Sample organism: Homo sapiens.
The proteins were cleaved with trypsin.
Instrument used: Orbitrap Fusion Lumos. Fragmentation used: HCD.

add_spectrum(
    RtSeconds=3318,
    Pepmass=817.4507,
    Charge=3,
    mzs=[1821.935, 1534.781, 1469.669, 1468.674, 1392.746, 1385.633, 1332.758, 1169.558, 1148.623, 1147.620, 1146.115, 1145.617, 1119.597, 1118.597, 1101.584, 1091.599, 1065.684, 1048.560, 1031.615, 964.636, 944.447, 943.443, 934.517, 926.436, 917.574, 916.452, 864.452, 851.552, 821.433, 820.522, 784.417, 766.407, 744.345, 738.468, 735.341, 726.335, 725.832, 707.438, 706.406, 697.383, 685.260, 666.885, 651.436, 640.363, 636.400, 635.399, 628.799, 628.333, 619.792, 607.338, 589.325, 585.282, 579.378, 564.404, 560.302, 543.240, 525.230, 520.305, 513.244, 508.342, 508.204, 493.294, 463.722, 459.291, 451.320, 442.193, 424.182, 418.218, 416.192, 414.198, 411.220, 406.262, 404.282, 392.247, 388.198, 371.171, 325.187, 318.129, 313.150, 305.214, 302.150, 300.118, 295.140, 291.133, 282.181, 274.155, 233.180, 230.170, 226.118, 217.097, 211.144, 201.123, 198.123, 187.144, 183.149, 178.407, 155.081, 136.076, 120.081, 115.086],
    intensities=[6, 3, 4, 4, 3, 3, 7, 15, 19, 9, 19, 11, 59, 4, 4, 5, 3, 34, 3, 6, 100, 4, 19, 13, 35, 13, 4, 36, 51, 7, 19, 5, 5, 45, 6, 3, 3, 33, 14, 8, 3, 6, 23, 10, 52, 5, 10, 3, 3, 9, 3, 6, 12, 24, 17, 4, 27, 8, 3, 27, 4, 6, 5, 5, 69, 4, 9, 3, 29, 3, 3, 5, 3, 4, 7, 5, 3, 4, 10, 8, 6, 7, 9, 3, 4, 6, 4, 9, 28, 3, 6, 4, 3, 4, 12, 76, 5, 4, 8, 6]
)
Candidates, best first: {"[TMTpro]-TSFGSC[Carbamidomethyl]PQSETIISSLK[TMTpro]": "90%"}
Theoretical neutral mass: 2449.3020 Da
Source protein: Fanconi anemia group J protein (BRIP1, Q9BX63)
Neutral mass: 2449.330 Da
Termini: one end was not made by the enzyme
Residues whose order the peaks leave open: P7-Q8, S9-E10
Fragment annotation: 451.320 [y1 +K[TMTpro]], 564.404 [y2 +L], 651.436 [y3 +S], 738.468 [y4 +S], 851.552 [y5 +I], 964.636 [y6 +I], 1065.684 [y7 +T], 406.262 [b1 +[TMTpro]-T], 493.294 [b2 +S], 640.363 [b3 +F], 697.383 [b4 +G], 784.417 [b5 +S], 944.447 [b6 +C[Carbamidomethyl]], 1169.558 [b8 +PQ], 1385.633 [b10 +SE], 766.407 [b5-H2O], 926.436 [b6-H2O], 1468.674 [b11-H2O], 916.452 [a6], 295.140 [PQS-H2O internal], 300.118 [SET-H2O internal], 313.150 [PQS internal], 318.129 [SET internal], 442.193 [PQSE internal], 543.240 [PQSET internal], 120.081 [imm F], 305.214 [whole tag], 1469.669 [b11-H2O M+1]